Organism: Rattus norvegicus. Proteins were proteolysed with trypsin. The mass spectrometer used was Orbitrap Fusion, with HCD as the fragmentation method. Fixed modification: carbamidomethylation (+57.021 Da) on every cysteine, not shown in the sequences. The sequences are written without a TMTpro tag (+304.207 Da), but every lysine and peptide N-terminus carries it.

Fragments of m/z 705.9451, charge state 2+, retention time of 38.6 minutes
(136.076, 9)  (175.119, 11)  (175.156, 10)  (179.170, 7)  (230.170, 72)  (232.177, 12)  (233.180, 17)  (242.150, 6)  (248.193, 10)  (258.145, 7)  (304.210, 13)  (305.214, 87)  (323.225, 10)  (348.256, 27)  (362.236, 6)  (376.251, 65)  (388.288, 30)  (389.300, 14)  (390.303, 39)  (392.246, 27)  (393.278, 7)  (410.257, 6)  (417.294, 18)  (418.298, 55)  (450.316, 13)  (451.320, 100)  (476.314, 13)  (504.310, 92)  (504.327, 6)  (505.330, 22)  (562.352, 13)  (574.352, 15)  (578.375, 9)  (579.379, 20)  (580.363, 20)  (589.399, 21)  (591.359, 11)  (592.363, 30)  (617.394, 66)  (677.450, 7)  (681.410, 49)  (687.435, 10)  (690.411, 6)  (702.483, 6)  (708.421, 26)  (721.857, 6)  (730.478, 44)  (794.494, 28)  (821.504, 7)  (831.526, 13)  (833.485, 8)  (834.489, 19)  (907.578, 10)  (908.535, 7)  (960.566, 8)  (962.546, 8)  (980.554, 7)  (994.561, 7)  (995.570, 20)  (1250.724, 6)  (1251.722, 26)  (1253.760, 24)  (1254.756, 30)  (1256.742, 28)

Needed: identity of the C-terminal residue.
The residue is lysine (K).

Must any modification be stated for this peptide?
Nope.

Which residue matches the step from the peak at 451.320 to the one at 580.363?
A residue mass of 129.043, that of glutamate (E), matches the observed gap of 129.043.

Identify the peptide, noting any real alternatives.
{"AQIITEK": "very high"}

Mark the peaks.
305.21: whole tag, 348.26: a1, 376.25: b1, 451.32: y1, 476.31: a2, 504.31: b2, 562.35: y2-H2O, 580.36: y2, 589.40: a3, 617.39: b3, 681.41: y3, 702.48: a4, 730.48: b4, 794.49: y4, 831.53: b5, 907.58: y5, 960.57: b6

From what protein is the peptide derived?
Reticulon-4 (Rtn4, Q9JK11), residues 480 to 486.

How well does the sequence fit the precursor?
Error in ppm: +1.2 (calculated m/z 705.9442).

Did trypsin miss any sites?
None present.

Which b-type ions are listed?
b1, b2, b3, b4, b5 and b6.